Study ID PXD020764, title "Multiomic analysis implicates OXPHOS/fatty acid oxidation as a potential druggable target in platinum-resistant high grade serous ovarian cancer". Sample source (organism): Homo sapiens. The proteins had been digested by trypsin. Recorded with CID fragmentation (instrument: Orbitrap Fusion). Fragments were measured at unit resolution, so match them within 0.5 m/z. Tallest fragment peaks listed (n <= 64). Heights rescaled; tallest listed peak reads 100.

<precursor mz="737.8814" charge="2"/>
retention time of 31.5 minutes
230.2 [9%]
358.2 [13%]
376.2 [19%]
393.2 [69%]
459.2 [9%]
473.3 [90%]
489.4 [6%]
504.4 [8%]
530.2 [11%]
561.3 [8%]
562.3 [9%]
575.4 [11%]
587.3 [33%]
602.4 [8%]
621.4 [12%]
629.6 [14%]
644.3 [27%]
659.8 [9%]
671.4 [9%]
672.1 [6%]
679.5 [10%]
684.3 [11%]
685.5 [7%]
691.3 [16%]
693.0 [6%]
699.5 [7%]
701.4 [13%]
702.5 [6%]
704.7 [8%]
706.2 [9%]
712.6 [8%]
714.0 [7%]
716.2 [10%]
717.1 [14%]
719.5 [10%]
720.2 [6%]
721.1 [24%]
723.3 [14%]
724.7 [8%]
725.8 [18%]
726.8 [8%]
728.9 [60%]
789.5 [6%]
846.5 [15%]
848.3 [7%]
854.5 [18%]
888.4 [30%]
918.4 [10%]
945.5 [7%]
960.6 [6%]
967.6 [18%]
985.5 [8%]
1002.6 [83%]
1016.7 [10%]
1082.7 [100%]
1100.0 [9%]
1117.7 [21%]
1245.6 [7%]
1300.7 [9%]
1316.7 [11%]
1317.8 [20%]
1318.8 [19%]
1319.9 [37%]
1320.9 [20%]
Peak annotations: 358.2 -> b1; 376.2 -> y3-17; 393.2 -> y3; 473.3 -> b2; 587.3 -> b3; 621.4 -> y5; 684.3 -> b4; 728.9 -> parent-18^2; 854.5 -> b5; 888.4 -> y7; 967.6 -> b6; 985.5 -> y8-17; 1002.6 -> y8; 1082.7 -> b7; 1300.7 -> b9
Ranked matches:
1. (+229.16)-QDNPK(+42.01)LDSMR - confident, 99%
Modifications: a TMT 6/10/11-plex tag on the N-terminus and acetylation on K5; Chemical formula: C58[13C]4H104N17[15N]O21S; Mass error: +2.3 ppm; Matched intensity: 50%; From protein: Serine/threonine-protein phosphatase 4 regulatory subunit 3A (PPP4R3A, Q6IN85); Location: 651-660; Taxon: Homo sapiens; Neutral mass: 1473.748 Da